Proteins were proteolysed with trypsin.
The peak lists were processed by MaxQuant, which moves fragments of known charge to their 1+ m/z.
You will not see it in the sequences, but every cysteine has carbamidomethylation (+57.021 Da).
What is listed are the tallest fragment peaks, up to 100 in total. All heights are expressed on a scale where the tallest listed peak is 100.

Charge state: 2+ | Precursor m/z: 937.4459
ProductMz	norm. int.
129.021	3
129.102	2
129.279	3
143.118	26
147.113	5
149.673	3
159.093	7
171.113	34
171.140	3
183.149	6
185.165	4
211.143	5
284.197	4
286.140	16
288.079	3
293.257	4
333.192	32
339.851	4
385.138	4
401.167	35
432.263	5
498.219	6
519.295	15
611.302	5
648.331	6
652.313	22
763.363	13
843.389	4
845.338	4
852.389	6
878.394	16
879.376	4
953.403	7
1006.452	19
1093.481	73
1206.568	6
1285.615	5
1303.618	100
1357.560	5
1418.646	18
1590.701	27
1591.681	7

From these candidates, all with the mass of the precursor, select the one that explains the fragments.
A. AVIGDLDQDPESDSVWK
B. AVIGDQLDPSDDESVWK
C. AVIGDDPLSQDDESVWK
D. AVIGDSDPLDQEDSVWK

Best fit: C
Matched b and y ions stand at 9 for A, 12 for B, 17 for C and 11 for D.

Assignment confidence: 99%
Ions assigned: y1-H2O = 129.102; a2 = 143.118; y1 = 147.113; W immonium = 159.093; b2 = 171.113; int PL-CO = 183.149; int PL = 211.143; b3 = 284.197; int IGD = 286.140; y2 = 333.192; int GDDP = 385.138; int IGDD = 401.167; y3 = 432.263; y4 = 519.295; y5 = 648.331; y11^2+ = 652.313; y6 = 763.363; y15-H2O^2+ = 843.389; y15^2+ = 852.389; y7 = 878.394; y8 = 1006.452; y9 = 1093.481; y10 = 1206.568; y11-H2O = 1285.615; y11 = 1303.618; y12 = 1418.646; y14 = 1590.701